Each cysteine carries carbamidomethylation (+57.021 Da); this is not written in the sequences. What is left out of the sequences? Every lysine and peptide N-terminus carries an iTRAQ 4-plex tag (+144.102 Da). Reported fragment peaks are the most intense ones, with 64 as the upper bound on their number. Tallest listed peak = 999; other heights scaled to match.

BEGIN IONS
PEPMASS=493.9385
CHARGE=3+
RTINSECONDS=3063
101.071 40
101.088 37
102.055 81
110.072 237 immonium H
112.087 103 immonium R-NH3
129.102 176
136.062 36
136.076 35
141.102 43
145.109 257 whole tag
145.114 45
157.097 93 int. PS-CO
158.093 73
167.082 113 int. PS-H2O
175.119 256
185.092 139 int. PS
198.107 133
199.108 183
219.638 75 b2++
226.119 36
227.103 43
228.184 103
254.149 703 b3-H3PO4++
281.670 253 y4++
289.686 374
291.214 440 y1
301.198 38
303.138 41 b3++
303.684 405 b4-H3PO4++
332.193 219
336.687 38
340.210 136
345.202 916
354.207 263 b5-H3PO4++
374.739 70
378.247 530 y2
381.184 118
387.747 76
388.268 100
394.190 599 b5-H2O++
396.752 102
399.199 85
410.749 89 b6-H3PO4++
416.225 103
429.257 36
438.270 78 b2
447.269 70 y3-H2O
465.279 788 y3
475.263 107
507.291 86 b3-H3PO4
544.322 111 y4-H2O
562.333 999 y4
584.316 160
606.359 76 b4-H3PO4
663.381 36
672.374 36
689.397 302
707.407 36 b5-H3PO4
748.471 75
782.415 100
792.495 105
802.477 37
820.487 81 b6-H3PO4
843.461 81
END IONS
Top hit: RHS(ph)VTLPSSK
Confidence: near certain, 99%
Also possible: nothing close
Precursor mass error: +5.8 ppm | Backbone bonds with an ion: 6 of 9 | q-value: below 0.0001 | From protein: mRNA decay activator protein ZFP36L1 (Zfp36l1, P23950) | Position in protein: 52-61 | Taxon: Mus musculus | Measured neutral mass: 1478.794 Da

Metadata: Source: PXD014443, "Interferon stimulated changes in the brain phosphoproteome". Biological source: Mus musculus. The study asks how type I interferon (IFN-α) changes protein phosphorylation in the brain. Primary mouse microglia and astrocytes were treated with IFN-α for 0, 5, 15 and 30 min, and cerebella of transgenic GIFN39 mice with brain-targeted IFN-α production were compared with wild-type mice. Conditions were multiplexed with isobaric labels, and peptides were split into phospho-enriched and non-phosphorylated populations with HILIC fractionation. Conditions of this sample: material: primary astrocytes; extract: singly phosphorylated peptides; fraction: 2. Digestion enzyme: trypsin. The experiment used Q Exactive as its mass spectrometer.